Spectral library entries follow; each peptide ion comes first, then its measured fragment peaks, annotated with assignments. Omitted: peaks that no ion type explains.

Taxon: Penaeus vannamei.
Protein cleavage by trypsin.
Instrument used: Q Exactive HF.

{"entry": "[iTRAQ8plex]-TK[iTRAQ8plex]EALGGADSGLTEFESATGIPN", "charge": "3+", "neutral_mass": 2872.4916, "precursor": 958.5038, "mz": [102.0551,133.0607,213.0869,230.1133,268.1655,576.3671,726.4170,798.4471,854.9852,896.5135,897.0016,905.5162,961.0286,970.0317,1043.5699,1108.0873,1142.6025], "ab": [473,713,1465,10000,385,345,940,1328,1595,825,560,856,844,2333,608,828,538], "label": ["immonium E","y1","y2-NH3","y2","GIP internal","b5²⁺","b9²⁺","b11²⁺","b12²⁺","b13-H2O²⁺","b13-NH3²⁺","b13²⁺","b14-H2O²⁺","b14²⁺","b15²⁺","b16²⁺","b17-H2O²⁺"]}
How sure: confident

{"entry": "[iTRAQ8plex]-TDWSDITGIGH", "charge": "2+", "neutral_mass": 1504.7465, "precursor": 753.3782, "mz": [110.0715,156.0768,159.0917,195.0877,213.0982,326.1818,383.2026,484.2522,909.4205,1162.5751,1180.5731,1293.6616], "ab": [7583,10000,1609,1857,8447,574,1205,641,2343,546,1425,606], "label": ["immonium H","y1","immonium W","y2-H2O","y2","y3","y4","y5","b5","b8-H2O","b8","b9"]}
How sure: confident

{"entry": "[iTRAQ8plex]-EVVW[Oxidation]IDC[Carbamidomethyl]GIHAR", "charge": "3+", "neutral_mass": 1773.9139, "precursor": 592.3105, "mz": [110.0715,133.0431,175.1185,192.1108,246.1559,302.1499,357.1771,366.1869,383.2142,406.2546,434.2487,496.3011,505.3232,533.3178,553.3202,563.2654,604.3922,632.3865,696.3143,713.3506,811.3545,828.3788,834.4587,941.4608,1143.5374], "ab": [2026,577,2260,605,1517,475,598,757,2061,386,7852,606,1287,10000,2439,684,985,8228,475,3811,490,4717,1958,2625,1115], "label": ["immonium H","immonium C(cam)","y1","y3²⁺","y2","VW[Oxidation] internal","y6²⁺","y3-NH3","y3","a1","b1","y4","a2","b2","y5","y9-H2O²⁺","a3","b3","y6-NH3","y6","y7-NH3","y7","b4","y8","y9"]}
How sure: probable